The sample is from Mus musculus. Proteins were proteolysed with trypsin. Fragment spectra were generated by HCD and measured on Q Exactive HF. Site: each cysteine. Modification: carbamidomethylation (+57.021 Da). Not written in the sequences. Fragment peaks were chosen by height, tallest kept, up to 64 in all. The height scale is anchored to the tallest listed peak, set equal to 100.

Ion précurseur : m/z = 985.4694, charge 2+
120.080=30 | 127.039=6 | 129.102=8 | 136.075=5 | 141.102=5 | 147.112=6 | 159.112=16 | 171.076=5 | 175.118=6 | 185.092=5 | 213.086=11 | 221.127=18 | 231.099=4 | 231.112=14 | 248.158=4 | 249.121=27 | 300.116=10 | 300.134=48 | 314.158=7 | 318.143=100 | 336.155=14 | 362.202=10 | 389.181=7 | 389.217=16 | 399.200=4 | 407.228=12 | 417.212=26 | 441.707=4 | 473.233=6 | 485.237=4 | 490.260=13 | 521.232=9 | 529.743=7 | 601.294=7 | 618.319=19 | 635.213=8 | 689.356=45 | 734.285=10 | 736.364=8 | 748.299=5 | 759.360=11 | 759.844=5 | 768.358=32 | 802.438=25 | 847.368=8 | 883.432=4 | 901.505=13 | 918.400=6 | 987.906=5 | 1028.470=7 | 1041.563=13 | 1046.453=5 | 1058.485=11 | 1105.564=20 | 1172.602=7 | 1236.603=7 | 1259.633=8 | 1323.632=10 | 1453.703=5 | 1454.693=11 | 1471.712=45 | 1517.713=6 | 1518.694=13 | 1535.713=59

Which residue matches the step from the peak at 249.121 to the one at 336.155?
gap=87.034; residue=serine (S); residue mass=87.032

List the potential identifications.
FTSVPDSMGM[Oxidation]VLAQQNTK, probability 0.99

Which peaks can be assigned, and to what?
[(120.080, "imm. F"), (129.102, "y1-H2O"), (147.112, "y1"), (185.092, "PD-CO internal"), (213.086, "PD internal"), (221.127, "a2"), (231.112, "b2-H2O"), (248.158, "y2"), (249.121, "b2"), (300.116, "PDS internal"), (318.143, "b3-H2O"), (336.155, "b3"), (362.202, "y3"), (417.212, "b4-H2O"), (473.233, "y4-NH3"), (490.260, "y4"), (601.294, "y5-NH3"), (618.319, "y5"), (635.213, "PDSMGM[Oxidation] internal"), (689.356, "y6"), (736.364, "y14-CH4SO 2+"), (759.360, "y14-H2O 2+"), (759.844, "y14-NH3 2+"), (768.358, "y14 2+"), (802.438, "y7"), (847.368, "b8-H2O"), (901.505, "y8"), (1041.563, "y10-CH4SO"), (1105.564, "y10"), (1172.602, "y11-CH4SO"), (1236.603, "y11"), (1259.633, "y12-CH4SO"), (1323.632, "y12"), (1471.712, "y14-CH4SO"), (1517.713, "y14-H2O"), (1518.694, "y14-NH3"), (1535.713, "y14")]